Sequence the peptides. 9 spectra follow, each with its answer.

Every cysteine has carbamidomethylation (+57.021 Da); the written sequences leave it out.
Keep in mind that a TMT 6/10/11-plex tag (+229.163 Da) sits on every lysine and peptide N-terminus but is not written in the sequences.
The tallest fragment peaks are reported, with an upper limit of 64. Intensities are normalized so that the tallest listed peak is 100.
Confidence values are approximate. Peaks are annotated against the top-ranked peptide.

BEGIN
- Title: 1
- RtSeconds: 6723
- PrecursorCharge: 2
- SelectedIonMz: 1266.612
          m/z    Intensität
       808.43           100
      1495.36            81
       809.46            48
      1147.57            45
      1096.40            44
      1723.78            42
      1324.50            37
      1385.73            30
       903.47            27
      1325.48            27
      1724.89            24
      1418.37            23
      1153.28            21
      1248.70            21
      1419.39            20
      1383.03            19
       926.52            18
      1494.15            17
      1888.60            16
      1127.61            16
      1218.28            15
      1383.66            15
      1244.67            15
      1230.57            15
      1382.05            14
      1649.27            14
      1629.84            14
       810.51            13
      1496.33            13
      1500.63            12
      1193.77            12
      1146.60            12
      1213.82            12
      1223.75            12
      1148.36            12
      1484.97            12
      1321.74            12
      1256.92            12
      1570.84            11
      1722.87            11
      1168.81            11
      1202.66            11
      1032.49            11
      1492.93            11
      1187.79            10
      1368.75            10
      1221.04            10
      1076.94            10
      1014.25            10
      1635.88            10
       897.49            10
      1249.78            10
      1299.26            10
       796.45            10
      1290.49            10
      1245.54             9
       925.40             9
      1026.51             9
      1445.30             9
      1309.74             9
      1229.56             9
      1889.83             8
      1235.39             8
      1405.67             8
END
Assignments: 796.45 (y4) | 897.49 (y5 +T) | 1026.51 (y6 +E) | 1127.61 (y7 +T) | 1385.73 (y9 +EE) | 1500.63 (y10 +D) | 1629.84 (y11 +E) | 903.47 (b7) | 1032.49 (b8 +E) | 1147.57 (b9 +D) | 1405.67 (b11 +EE) | 1635.88 (b13 +TE)
Shortlist:
1) LTSIGSDEDEETETYQEK [99%]
Matched intensity: 17%
Source protein: Solute carrier family 12 member 6 (SLC12A6, Q9UHW9)
Species: Homo sapiens
Measured neutral mass: 2531.209 Da
Order taken from the database: L1-D7, Y15-K18

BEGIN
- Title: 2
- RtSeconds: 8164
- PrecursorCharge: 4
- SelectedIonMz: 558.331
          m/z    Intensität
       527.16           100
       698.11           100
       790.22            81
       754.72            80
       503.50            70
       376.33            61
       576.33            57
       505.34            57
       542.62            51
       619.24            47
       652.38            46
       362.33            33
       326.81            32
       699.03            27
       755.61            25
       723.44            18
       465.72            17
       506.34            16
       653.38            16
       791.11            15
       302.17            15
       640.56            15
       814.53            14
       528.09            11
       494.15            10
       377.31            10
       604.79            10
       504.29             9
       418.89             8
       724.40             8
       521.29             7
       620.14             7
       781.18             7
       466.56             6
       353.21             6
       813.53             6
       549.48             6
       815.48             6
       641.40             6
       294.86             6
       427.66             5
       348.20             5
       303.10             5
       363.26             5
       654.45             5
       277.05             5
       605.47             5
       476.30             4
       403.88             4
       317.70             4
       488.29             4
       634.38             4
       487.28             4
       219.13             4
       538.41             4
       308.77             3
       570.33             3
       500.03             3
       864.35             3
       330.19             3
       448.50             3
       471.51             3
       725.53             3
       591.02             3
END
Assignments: 376.33 (y1 +K) | 505.34 (y2 +E) | 652.38 (y3 +M[+15.9949]) | 326.81 (y3^2+) | 723.44 (y4 +A) | 362.33 (y4^2+) | 604.79 (b9^2+) | 640.56 (b10^2+ +A) | 698.11 (b11^2+ +D) | 754.72 (b12^2+ +I) | 790.22 (b13^2+ +A) | 634.38 (y3-H2O) | 377.31 (y1 isotope) | 506.34 (y2 isotope) | 653.38 (y3 isotope) | 724.40 (y4 isotope)
Shortlist:
1) RPVVLFGPIADIAM[+15.9949]EK [99%]
Matched intensity: 48%
Source protein: Tight junction protein 2 (TJP2, Q9UDY2)
Species: Homo sapiens
Measured neutral mass: 2229.295 Da
Order taken from the database: R1-I9

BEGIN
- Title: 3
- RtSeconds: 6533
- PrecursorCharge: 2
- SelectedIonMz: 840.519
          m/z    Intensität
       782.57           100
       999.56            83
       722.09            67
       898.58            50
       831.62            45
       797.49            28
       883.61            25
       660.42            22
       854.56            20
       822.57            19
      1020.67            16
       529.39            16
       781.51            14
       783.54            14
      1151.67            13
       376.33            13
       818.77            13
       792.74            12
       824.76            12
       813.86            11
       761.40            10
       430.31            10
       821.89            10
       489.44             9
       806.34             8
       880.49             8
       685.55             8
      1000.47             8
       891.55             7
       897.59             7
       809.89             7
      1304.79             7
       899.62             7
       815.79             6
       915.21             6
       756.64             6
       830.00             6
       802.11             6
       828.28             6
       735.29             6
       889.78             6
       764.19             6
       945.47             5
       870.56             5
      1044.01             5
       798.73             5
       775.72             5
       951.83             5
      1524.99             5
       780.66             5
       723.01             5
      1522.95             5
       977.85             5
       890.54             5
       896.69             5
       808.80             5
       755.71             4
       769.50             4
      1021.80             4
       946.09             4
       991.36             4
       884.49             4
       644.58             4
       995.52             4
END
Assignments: 376.33 (y1 +K) | 489.44 (y2 +L) | 685.55 (y4 +PV) | 782.57 (y5 +P) | 883.61 (y6 +T) | 1020.67 (y7 +H) | 1151.67 (y8 +M) | 430.31 (b2 +SL) | 529.39 (b3 +V) | 660.42 (b4 +M) | 797.49 (b5 +H) | 898.58 (b6 +T) | 995.52 (b7 +P) | 1304.79 (b10 +PVL) | 880.49 (b6-H2O) | 769.50 (a5) | 870.56 (a6) | 831.62 (precursor-H2O^2+) | 783.54 (y5 isotope) | 884.49 (y6 isotope) | 899.62 (b6 isotope) | 1021.80 (y7 isotope)
Shortlist:
1) SLVMHTPPVLK [99%]
Matched intensity: 48%
Source protein: Proliferation marker protein Ki-67 (MKI67, P46013)
Species: Homo sapiens
Measured neutral mass: 1679.023 Da
Order taken from the database: S1-L2, P8-V9

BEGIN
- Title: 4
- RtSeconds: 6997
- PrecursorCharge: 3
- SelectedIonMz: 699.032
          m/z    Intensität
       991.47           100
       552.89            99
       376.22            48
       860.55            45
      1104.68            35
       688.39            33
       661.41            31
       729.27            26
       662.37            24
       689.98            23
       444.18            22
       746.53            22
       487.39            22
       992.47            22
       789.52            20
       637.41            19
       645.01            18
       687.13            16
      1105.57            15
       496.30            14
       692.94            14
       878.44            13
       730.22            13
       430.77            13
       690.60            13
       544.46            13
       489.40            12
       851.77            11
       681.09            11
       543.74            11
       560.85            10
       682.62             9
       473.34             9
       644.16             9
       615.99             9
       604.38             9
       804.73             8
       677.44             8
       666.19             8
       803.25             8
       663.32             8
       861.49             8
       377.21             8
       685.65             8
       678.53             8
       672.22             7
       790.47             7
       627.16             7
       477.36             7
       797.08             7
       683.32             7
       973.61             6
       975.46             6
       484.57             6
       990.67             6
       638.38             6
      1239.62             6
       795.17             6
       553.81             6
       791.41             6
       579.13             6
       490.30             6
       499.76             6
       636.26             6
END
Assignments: 376.22 (y1 +K) | 489.40 (y2 +L) | 604.38 (y3 +D) | 661.41 (y4 +G) | 789.52 (y5 +Q) | 1104.68 (y8 +PSM) | 552.89 (y8^2+) | 791.41 (b5) | 878.44 (b6 +S) | 991.47 (b7 +L) | 496.30 (b7^2+) | 746.53 (b12^2+) | 860.55 (b14^2+ +DL) | 487.39 (b7-H2O^2+) | 645.01 (b10-H2O^2+) | 377.21 (y1 isotope) | 790.47 (y5 isotope) | 992.47 (b7 isotope) | 1105.57 (y8 isotope)
Shortlist:
1) VEADM[+15.9949]SLPSMQGDLK [99%]
Matched intensity: 53%
Source protein: Protein AHNAK2 (AHNAK2, Q8IVF2)
Species: Homo sapiens
Measured neutral mass: 2094.074 Da
Order taken from the database: V1-M5, P8-M10

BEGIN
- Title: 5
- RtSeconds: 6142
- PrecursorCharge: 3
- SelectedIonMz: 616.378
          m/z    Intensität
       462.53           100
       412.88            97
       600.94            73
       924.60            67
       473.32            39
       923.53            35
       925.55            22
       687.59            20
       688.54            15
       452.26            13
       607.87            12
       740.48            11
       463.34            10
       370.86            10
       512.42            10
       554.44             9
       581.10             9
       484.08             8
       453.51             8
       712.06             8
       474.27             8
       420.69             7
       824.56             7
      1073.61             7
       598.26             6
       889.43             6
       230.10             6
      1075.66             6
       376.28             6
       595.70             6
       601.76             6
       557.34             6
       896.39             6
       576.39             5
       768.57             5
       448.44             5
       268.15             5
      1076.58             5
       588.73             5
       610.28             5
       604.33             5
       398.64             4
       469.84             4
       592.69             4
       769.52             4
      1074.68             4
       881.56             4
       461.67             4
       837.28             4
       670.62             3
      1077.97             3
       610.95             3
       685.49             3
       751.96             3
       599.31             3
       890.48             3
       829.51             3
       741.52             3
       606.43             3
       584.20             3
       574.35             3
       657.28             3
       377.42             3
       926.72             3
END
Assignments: 376.28 (y1 +K) | 473.32 (y2 +P) | 740.48 (y5 +PAV) | 370.86 (y5^2+) | 924.60 (y7 +PS) | 512.42 (y8^2+ +V) | 581.10 (y9^2+ +H) | 574.35 (b4) | 824.56 (b6 +IH) | 412.88 (b6^2+) | 923.53 (b7 +V) | 462.53 (b7^2+) | 554.44 (b9^2+ +PS) | 453.51 (b7-H2O^2+) | 687.59 (b5 or b12^2+) | 474.27 (y2 isotope) | 741.52 (y5 isotope) | 925.55 (y7 isotope)
Shortlist:
1) SVASIHVPSPAVPK [98%]
Matched intensity: 60%
Measured neutral mass: 1846.112 Da
Order taken from the database: S1-S4, P8-S9, P10-V12

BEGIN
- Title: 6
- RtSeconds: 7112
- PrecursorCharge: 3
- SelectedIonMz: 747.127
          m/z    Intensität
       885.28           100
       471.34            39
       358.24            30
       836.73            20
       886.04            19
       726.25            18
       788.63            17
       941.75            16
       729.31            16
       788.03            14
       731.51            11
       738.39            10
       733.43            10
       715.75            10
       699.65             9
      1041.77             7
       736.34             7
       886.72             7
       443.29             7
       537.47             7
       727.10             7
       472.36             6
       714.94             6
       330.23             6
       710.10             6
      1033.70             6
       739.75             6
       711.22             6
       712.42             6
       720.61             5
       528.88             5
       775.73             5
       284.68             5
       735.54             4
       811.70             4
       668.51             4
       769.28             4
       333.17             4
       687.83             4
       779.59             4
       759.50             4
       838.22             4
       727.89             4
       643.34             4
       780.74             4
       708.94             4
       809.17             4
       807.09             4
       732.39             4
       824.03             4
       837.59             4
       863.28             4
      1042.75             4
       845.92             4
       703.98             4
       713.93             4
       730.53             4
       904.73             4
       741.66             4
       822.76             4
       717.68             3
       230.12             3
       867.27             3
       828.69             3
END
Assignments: 537.47 (y9^2+) | 788.03 (y14^2+) | 836.73 (y15^2+ +P) | 885.28 (y16^2+ +P) | 941.75 (y17^2+ +L) | 358.24 (b1 +Q) | 471.34 (b2 +L) | 729.31 (b12^2+) | 330.23 (a1) | 443.29 (a2) | 472.36 (b2 isotope)
Shortlist:
1) QLPPPPPPIPPPRPLIQR [90%]
Matched intensity: 46%
Source protein: E3 ubiquitin-protein ligase RBBP6 (RBBP6, Q7Z6E9)
Species: Homo sapiens
Measured neutral mass: 2238.359 Da
Order taken from the database: P5-I9, R13-R18

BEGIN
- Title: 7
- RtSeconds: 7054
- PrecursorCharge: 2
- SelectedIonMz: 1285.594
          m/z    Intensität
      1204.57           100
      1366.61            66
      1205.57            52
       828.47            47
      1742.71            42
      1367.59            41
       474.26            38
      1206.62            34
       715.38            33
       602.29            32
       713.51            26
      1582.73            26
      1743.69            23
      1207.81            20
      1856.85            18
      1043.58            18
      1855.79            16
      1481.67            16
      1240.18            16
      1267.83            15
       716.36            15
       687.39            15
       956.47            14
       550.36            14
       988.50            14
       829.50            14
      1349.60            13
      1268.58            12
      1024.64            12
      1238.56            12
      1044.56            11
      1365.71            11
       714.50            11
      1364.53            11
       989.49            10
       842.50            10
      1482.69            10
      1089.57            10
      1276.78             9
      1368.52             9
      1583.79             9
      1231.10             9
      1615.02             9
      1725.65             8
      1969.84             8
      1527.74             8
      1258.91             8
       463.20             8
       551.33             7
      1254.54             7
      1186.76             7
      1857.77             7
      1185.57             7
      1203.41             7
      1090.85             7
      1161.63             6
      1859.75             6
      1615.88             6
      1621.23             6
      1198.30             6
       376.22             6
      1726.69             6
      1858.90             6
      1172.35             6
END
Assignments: 376.22 (y1 +K) | 463.20 (y2 +S) | 550.36 (y3 +S) | 713.51 (y4 +Y) | 842.50 (y5 +E) | 956.47 (y6 +N) | 1043.58 (y7 +S) | 1206.62 (y8 +Y) | 1366.61 (y9 +C) | 1481.67 (y10 +D) | 1582.73 (y11 +T) | 1742.71 (y12 +C) | 1855.79 (y13 +L) | 474.26 (b2 +ED) | 602.29 (b3 +Q) | 715.38 (b4 +L) | 828.47 (b5 +L) | 988.50 (b6 +C) | 1089.57 (b7 +T) | 1204.57 (b8 +D) | 1364.53 (b9 +C) | 1527.74 (b10 +Y) | 1857.77 (b13 +SNE) | 1349.60 (y9-NH3) | 1725.65 (y12-NH3) | 1186.76 (b8-H2O) | 687.39 (a4) | 1276.78 (precursor-H2O^2+) | 714.50 (y4 isotope) | 716.36 (b4 isotope) | 829.50 (b5 isotope) | 989.49 (b6 isotope) | 1044.56 (y7 isotope) | 1205.57 (b8 isotope) | 1207.81 (y8 isotope) | 1365.71 (b9 isotope) | 1367.59 (y9 isotope) | 1482.69 (y10 isotope) | 1583.79 (y11 isotope) | 1726.69 (y12-NH3 isotope) | 1743.69 (y12 isotope) | 1856.85 (y13 isotope) | 1858.90 (b13 isotope)
Shortlist:
1) EDQLLCTDCYSNEYSSK [99%]
Matched intensity: 83%
Source protein: Four and a half LIM domains protein 2 (FHL2, Q14192)
Species: Homo sapiens
Measured neutral mass: 2569.173 Da
Order taken from the database: E1-D2

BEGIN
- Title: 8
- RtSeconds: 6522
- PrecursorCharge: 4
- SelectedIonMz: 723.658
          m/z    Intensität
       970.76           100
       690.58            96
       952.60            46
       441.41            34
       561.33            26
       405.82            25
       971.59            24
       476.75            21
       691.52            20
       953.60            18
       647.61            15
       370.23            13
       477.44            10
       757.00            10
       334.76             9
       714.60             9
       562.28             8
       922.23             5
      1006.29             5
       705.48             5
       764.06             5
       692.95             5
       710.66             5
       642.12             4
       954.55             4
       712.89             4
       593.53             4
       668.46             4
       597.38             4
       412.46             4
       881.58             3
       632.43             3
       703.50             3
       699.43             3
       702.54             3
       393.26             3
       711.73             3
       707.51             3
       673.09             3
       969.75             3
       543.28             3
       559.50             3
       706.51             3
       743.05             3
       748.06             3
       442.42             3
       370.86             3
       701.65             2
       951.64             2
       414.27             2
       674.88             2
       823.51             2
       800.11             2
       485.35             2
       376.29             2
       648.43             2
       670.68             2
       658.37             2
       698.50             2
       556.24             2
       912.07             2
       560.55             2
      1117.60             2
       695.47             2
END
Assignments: 414.27 (y4) | 485.35 (y5 +A) | 823.51 (y9) | 690.58 (y15^2+) | 922.23 (y20^2+) | 970.76 (y21^2+ +P) | 1006.29 (y22^2+ +A) | 597.38 (b5) | 668.46 (b6 +A) | 334.76 (b6^2+) | 370.23 (b7^2+ +A) | 405.82 (b8^2+ +A) | 881.58 (b9 +A) | 441.41 (b9^2+) | 952.60 (b10 +A) | 476.75 (b10^2+) | 757.00 (b16^2+) | 953.60 (b10 isotope)
Shortlist:
1) GAPAAAAAAAPPPTPAPPPPPAPVAAAAPAR [90%]
Matched intensity: 64%
Source protein: Sterile alpha motif domain-containing protein 1 (SAMD1, Q6SPF0)
Species: Homo sapiens
Measured neutral mass: 2890.603 Da
Order taken from the database: G1-A5, P12-A16, P17-A22, P23-A26, A28-R31

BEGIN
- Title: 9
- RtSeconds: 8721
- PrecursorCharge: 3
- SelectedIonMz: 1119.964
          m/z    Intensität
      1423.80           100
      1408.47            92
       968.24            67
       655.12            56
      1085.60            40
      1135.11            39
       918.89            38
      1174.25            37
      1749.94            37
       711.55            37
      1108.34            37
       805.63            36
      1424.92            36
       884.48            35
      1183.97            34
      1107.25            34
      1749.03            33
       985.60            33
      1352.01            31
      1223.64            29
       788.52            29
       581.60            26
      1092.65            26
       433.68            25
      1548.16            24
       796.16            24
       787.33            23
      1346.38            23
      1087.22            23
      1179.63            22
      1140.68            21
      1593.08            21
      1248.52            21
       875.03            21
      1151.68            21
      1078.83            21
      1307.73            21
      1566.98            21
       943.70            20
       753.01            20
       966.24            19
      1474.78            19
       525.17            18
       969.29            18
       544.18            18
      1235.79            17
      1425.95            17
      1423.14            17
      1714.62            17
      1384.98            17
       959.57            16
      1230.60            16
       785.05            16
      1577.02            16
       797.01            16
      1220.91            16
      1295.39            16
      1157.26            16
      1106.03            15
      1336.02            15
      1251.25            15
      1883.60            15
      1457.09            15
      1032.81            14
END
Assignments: 884.48 (y8) | 1423.80 (y13) | 1749.03 (y16 +PEV) | 875.03 (y16^2+) | 433.68 (b6^2+) | 1179.63 (b9 +ISL) | 655.12 (b10^2+ +E) | 711.55 (b11^2+ +I) | 805.63 (b13^2+ +TS) | 968.24 (b16^2+ +PEV) | 1352.01 (b23^2+) | 1408.47 (b24^2+ +L) | 1457.09 (b25^2+ +P) | 1151.68 (a9) | 918.89 (y17^2+ or b15^2+) | 1424.92 (y13 isotope) | 1749.94 (y16 isotope)
Shortlist:
1) GISHELISLEITSPEVPDLTIIDLPGITR [90%]
Matched intensity: 41%
Source protein: Interferon-induced GTP-binding protein Mx2 (MX2, P20592)
Species: Homo sapiens
Measured neutral mass: 3356.870 Da
Order taken from the database: G1-L6, I7-L9, T12-S13, P14-V16, P17-I21, I22-D23, G26-R29

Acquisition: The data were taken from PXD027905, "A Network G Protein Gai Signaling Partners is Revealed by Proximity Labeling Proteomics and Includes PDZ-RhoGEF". Sample organism: Homo sapiens. Reduction with DTT, chloroacetamide alkylation, trypsin digestion, C18 desalting, TMT10plex labeling, pooled, high-pH reversed-phase fractionation into 8 fractions; nano-LC C18 50 cm, Orbitrap Fusion, multinotch SPS-MS3 quantitation. For digestion, trypsin was used. Recorded with CID fragmentation (instrument: Orbitrap Fusion). Fragment tolerance: 0.5 m/z.